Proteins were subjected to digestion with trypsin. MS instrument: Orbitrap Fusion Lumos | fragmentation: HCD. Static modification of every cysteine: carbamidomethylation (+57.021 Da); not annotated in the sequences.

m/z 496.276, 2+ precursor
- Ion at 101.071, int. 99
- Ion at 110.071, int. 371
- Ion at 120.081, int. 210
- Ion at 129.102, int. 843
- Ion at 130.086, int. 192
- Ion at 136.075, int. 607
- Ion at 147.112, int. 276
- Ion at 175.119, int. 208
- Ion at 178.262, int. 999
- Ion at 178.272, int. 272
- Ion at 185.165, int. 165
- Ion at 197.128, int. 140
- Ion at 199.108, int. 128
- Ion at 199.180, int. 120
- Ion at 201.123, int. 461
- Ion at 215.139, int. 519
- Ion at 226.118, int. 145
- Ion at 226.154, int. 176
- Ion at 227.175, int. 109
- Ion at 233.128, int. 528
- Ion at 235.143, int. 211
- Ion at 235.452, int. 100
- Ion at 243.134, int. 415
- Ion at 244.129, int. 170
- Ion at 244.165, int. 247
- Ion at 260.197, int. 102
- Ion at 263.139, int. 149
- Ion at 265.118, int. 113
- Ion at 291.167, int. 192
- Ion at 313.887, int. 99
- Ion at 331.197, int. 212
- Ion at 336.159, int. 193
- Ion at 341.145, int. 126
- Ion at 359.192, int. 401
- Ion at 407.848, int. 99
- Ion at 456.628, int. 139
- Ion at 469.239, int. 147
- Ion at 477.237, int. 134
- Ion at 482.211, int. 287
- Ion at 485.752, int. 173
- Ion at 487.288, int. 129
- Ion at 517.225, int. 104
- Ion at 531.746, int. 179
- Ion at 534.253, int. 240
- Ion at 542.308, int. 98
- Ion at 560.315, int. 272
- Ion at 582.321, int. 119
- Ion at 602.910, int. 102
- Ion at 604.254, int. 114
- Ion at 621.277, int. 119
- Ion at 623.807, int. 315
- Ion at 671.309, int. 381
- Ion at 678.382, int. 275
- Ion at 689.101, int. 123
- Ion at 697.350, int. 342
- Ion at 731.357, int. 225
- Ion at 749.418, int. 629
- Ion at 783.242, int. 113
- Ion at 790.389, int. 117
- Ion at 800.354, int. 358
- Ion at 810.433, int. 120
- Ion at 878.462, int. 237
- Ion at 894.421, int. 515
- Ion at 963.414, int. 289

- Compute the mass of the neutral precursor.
  By the relation M = (m/z − 1.00728) × 2, M is 990.537 Da.

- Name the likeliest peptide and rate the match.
  LEASLFSPK
Chance of being right: 0.99
Next best: none close

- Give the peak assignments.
  147.112  y1 +K
244.165  y2 +P
331.197  y3 +S
678.382  y6 +SLF
749.418  y7 +A
878.462  y8 +E
243.134  b2 +LE
129.102  y1-H2O
130.086  y1-NH3
226.154  y2-H2O
215.139  a2
120.081  immonium F
Likely co-fragmented peptide: DIKPENLLVYEHQDGSK (4+, m/z 497.00): y3 291.167, y5 534.253, y6 671.309, b6 697.350, y7 800.354, b7 810.433, y8 963.414